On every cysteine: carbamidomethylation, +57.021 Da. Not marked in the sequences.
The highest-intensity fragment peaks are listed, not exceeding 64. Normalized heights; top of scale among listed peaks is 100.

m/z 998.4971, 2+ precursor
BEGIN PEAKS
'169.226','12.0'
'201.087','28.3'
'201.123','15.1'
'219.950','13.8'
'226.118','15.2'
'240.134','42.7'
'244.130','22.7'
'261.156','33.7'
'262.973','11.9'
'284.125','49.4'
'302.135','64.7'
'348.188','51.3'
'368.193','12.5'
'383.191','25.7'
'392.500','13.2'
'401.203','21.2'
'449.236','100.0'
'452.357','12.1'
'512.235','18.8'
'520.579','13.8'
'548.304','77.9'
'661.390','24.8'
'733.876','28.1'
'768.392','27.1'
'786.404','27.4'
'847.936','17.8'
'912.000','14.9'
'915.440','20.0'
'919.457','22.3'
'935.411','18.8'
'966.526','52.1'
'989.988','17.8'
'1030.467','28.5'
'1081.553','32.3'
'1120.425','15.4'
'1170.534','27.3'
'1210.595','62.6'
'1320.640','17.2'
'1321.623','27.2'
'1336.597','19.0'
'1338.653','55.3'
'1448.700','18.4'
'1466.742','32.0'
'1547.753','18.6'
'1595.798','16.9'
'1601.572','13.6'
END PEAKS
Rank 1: AETVEKQEDGTFIVTSNK 99%
Elemental formula: C85H138N22O33; Monoisotopic mass: 1994.9797 Da; Intensity explained: 81%; Protein match: Ferredoxin--NADP reductase (Fjoh_1507, A5FJT9); Measured neutral mass: 1994.980 Da
Peak assignments:
mz,ion
201.087,b2
201.123,internal-TV
244.130,y2-NH3
261.156,y2
284.125,b3-H2O
302.135,b3
348.188,y3
383.191,b4-H2O
401.203,b4
449.236,y4
512.235,b5-H2O
548.304,y5
661.390,y6
733.876,y13^2
768.392,b7-H2O
786.404,b7
847.936,y15^2
915.440,b8
966.526,y9
989.988,p-NH3^2
1030.467,b9
1081.553,y10
1170.534,b11-H2O
1210.595,y11
1320.640,y12-H2O
1321.623,y12-NH3
1338.653,y12
1448.700,b13
1466.742,y13
1547.753,b14
1595.798,y14

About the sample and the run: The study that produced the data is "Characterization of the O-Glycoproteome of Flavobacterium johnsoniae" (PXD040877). Source species: Flavobacterium johnsoniae UW101. The study characterises the O-glycoproteome of the gliding Bacteroidota bacterium Flavobacterium johnsoniae, identifying glycosylation sites and the major glycan structure. Cells were fractionated into membrane (cell envelope), soluble and culture fluid fractions. Each fraction was separated by SDS-PAGE into 12 bands and analysed. Digested with trypsin. For these measurements the instrument was Orbitrap Fusion Lumos.